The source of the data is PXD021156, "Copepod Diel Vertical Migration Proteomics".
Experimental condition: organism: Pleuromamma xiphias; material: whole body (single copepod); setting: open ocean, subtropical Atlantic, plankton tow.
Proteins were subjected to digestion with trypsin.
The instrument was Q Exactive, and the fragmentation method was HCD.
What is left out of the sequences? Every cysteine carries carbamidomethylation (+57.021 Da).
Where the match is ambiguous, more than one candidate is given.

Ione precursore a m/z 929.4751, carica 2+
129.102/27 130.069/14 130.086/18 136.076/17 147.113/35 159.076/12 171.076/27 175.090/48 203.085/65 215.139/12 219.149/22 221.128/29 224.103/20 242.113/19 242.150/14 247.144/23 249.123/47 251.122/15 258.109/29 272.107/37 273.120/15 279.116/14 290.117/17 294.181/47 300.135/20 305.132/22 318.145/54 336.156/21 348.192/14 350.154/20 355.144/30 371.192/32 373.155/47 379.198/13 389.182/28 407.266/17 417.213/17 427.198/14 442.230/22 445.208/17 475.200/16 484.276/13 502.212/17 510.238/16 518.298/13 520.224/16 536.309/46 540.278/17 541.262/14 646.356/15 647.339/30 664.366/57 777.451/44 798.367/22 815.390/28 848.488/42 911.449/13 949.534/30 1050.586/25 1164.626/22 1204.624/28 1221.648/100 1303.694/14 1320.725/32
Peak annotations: -
Leading candidate: none found
Precursor neutral mass: 1856.936 Da